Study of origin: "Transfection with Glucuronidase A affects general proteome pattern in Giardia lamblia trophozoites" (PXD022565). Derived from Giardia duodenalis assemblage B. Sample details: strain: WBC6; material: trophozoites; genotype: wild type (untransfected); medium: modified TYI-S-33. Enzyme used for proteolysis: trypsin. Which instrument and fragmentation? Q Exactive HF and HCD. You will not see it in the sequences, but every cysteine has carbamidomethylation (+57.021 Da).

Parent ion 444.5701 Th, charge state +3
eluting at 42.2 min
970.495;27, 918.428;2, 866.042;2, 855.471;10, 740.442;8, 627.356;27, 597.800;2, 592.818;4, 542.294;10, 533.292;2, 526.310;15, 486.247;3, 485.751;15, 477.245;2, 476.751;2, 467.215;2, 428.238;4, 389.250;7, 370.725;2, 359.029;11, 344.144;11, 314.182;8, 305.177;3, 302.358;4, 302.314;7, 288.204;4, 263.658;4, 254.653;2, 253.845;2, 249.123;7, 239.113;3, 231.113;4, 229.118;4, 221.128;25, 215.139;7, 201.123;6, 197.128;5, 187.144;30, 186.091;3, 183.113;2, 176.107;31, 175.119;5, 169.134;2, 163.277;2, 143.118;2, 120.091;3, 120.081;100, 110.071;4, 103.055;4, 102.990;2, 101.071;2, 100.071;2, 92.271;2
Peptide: FTIDDITHTLR - 0.99
Elemental formula: C59H94N16O19; Mass error: +0.3 ppm; Share of listed intensity explained: 80%; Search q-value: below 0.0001; Protein: Protein 21.1 (QR46_0232, A0A132P0C5); Location: 154-164; Species: Giardia duodenalis; Measured neutral mass: 1330.688 Da; Residues whose order the peaks leave open: none
Peak annotations: 120.08 immonium F, 187.14 TI-CO internal, 627.36 y5+, 970.50 y8+, 221.13 a2+, 526.31 y4+, 485.75 y8++, 344.14 IDD internal, 855.47 y7+, 542.29 y9++, 740.44 y6+, 314.18 y5++, 215.14 TI internal, 389.25 y3+, 249.12 b2+, 201.12 ID-CO internal, 197.13 TI-H2O internal, 175.12 y1+, 110.07 immonium H, 231.11 b2-H2O+, 229.12 ID internal, 288.20 y2+, 263.66 y4++, 428.24 y7++, 592.82 y10++, 305.18 y5-H2O++, 239.11 TH internal, 370.73 y6++, 533.29 y9-H2O++, 476.75 y8-H2O++, 254.65 y4-H2O++